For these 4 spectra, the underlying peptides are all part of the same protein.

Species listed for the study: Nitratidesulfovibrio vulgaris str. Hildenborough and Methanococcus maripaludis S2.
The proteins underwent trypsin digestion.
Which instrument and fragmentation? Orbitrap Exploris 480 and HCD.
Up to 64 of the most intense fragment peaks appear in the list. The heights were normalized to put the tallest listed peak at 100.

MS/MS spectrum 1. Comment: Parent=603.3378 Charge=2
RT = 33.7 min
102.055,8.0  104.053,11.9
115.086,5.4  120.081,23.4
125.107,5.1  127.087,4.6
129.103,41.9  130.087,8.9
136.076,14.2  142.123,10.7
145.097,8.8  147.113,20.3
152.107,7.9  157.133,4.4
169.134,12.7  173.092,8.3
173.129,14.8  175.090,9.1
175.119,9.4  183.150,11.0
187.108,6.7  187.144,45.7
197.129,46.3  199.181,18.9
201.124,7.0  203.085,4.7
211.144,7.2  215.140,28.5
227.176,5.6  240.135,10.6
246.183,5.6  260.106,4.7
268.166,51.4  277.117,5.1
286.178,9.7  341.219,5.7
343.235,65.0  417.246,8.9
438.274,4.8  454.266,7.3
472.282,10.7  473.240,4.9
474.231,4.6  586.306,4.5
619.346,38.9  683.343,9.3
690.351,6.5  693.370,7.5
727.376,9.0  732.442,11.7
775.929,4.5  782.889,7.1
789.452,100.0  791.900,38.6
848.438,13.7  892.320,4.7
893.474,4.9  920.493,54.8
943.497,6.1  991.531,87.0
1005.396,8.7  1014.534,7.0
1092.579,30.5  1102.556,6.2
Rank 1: LTAMGIFEPVK
Conf.: 99%
Fragment annotation:
  789.45 y7
  991.53 y9
  343.24 y3
  920.49 y8
  268.17 b3-H2O
  197.13 b2-H2O
  187.14 a2
  129.10 y1-H2O
  619.35 y5
  1092.58 y10
  215.14 b2
  120.08 immonium F
  147.11 y1
  104.05 immonium M
  472.28 y4
  286.18 b3
  175.09 internal AM-CO
  130.09 y1-NH3
  145.10 internal TA-CO
  173.09 internal TA
  102.06 immonium E
  454.27 y4-H2O
  246.18 y2
  277.12 internal FE
  473.24 internal FEPV
  203.09 internal AM
  260.11 internal AMG

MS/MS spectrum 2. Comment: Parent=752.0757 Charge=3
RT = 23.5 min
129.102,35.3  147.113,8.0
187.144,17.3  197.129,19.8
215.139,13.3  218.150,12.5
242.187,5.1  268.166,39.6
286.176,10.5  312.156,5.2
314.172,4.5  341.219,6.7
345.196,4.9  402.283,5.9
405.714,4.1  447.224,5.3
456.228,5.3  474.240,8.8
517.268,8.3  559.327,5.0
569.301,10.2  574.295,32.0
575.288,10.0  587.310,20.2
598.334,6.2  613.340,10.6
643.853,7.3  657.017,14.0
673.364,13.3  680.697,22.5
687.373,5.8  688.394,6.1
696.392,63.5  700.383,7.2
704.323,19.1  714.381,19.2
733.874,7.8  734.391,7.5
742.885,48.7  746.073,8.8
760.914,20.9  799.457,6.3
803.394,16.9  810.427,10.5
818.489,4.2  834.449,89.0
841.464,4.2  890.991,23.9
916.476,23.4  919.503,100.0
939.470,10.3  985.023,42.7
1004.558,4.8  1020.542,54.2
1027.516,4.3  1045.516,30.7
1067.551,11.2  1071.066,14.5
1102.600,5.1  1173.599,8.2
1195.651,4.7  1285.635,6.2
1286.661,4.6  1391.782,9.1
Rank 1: LTAMGIFEPVKKEHVGPASSR
Conf.: 99%
Fragment annotation:
  919.50 y17++
  834.45 y15++
  696.39 y13++
  1020.54 y19++
  985.02 y18++
  268.17 b3-H2O
  574.30 y6
  890.99 y16++
  680.70 y19+++
  760.91 y14++
  197.13 b2-H2O
  714.38 b13-NH3++
  187.14 a2
  1071.07 y20++
  657.02 y18+++
  673.36 y7
  215.14 b2
  1067.55 y10
  286.18 b3
  810.43 y8
  939.47 y9
  1391.78 y13
  746.07 parent-H2O+++
  474.24 b5
  517.27 y5
  734.39 b7
  598.33 y11++
  447.22 internal GIFE
  456.23 b5-H2O
  1195.65 y11
  405.71 y8++

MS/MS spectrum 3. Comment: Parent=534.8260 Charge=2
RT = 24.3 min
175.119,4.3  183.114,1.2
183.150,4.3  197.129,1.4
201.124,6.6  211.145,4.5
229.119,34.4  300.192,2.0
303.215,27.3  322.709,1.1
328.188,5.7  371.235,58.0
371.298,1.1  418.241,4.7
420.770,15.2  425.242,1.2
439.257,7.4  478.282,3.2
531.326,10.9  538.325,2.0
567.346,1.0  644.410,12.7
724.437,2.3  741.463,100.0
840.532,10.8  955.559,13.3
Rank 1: IDVPLIDKR
Conf.: 99%
Fragment annotation:
  741.46 y6
  371.24 y6++
  229.12 b2
  303.22 y2
  420.77 y7++
  955.56 y8
  644.41 y5
  531.33 y4
  840.53 y7
  439.26 b8-NH3++
  201.12 a2
  328.19 b3
  418.24 y3
  211.15 internal PL
  183.15 internal PL-CO
  175.12 y1
  478.28 y8++
  724.44 y6-NH3
  538.33 b5
  300.19 a3
  197.13 internal VP
  425.24 b4
  322.71 y5++

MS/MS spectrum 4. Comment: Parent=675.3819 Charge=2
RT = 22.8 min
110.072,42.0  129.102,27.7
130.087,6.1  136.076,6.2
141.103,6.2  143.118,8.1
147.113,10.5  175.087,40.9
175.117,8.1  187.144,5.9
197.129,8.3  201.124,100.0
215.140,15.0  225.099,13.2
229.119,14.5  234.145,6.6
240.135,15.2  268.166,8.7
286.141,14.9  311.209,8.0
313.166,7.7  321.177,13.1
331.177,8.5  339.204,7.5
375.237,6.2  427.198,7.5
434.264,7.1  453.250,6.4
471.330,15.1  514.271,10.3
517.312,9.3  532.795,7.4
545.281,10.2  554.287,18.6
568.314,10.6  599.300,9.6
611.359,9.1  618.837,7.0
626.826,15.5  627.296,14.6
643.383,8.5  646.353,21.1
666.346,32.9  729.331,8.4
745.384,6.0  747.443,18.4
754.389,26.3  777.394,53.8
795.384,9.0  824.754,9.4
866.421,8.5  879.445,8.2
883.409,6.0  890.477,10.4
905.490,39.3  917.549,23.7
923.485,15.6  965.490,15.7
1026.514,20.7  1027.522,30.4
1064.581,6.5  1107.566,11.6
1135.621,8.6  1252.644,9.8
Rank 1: LTAM(+15.99)GIFEPVKK
Conf.: 99%
Fragment annotation:
  129.10 y1-H2O
  917.55 y8
  747.44 y6
  471.33 y4
  215.14 b2
  568.31 y10++
  147.11 y1
  268.17 b3-H2O
  1135.62 y10
  643.38 parent-CH4SO++
  197.13 b2-H2O
  532.80 y9++
  618.84 y11++
  1064.58 y9
  130.09 y1-NH3
  187.14 a2
Likely interfering peptide: DIGITSMHPAAVPGTPQHGHYVISSK (4+), giving b2 229.12, y2 234.15, b3 286.14, y3 321.18, y4 434.26, y8 890.48, y11 1252.64

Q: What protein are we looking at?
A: Translation initiation factor 5A (eif5a, Q6LYN8, Methanococcus maripaludis).

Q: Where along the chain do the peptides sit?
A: LTAMGIFEPVK (45-55), LTAMGIFEPVKK (45-56), LTAMGIFEPVKKEHVGPASSR (45-65), IDVPLIDKR (66-74).

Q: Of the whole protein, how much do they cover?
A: covered=30; length=131 residues; coverage=23%